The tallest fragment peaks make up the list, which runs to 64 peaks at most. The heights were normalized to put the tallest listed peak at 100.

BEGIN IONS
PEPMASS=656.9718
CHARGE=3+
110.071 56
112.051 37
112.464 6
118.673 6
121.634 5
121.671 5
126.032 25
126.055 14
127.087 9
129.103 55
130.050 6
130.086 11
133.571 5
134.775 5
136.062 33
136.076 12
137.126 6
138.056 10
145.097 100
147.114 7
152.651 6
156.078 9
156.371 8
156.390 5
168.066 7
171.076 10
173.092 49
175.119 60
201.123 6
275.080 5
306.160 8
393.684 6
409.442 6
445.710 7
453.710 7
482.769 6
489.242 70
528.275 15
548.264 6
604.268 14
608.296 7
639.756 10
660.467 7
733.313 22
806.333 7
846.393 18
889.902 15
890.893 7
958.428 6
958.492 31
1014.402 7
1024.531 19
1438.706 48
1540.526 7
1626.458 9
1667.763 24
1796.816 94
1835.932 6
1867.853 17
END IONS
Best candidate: TAENDALRDHLEDAQDR (confident)
Mods: none
Calculated monoisotopic mass: 1967.8933 Da
Precursor error: +0.1 ppm
Measured neutral mass: 1967.894 Da
Fragment ions: 145.097 (a2), 1796.816 (y15), 489.242 (y4), 175.119 (y1), 110.071 (H immonium), 173.092 (b2), 1438.706 (y12), 1667.763 (y14), 733.313 (y6), 846.393 (y7), 1867.853 (y16), 889.902 (y15-H2O++), 604.268 (y5)

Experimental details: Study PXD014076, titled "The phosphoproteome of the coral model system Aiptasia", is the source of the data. Taxonomy: Exaiptasia diaphana. Recorded for this sample: material: whole anemones; extract: TiO2 phosphopeptide enrichment after high pH fractionation. Proteins were digested with trypsin. Fragment peaks have been charge-reduced to 1+ wherever their charge could be determined.